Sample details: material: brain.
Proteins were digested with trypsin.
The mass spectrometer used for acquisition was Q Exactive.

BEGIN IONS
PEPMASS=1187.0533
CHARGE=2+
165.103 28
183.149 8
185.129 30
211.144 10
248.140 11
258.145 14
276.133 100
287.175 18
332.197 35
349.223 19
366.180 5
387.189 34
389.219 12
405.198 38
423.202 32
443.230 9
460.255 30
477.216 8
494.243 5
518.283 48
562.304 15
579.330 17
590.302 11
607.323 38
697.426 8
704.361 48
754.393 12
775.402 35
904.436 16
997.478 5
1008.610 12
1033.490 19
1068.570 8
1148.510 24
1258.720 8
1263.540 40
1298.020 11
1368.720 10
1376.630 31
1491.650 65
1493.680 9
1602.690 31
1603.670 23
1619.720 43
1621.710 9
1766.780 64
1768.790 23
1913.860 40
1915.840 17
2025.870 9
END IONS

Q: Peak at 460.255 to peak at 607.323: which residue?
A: The gap equals 147.068 and corresponds to phenylalanine (F), which has a residue mass of 147.068.

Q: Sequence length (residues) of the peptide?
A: It contains 19 residues.

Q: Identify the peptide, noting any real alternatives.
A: ALFQFFQDLDDEEAWIEEK
Certainty: 99%
Lower-ranked matches: none

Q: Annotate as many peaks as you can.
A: 405.198 y3, 518.283 y4, 704.361 y5, 775.402 y6, 904.436 y7, 1033.490 y8, 1148.510 y9, 1263.540 y10, 1376.630 y11, 1491.650 y12, 1619.720 y13, 1766.780 y14, 1913.860 y15, 185.129 b2, 332.197 b3, 460.255 b4, 607.323 b5, 754.393 b6, 997.478 b8, 258.145 y2-18, 387.189 y3-18, 1602.690 y13-17, 443.230 b4-17, 590.302 b5-17, 579.330 a5, 248.140 internal FQ-28, 276.133 internal FQ, 389.219 internal LFQ, 423.202 internal FQF

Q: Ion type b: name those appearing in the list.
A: b2, b3, b4, b5, b6 and b8.

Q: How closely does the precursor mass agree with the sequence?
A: The m/z should be 1187.0497 in theory, so the error is +3.0 ppm.

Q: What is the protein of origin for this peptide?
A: Spectrin alpha chain, erythrocytic 1 (Spta1, P08032), residues 1712 to 1730.

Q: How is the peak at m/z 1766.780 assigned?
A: Assignment for m/z 1766.780: y14, i.e. the last 14 residues (FQDLDDEEAWIEEK), charge 1+.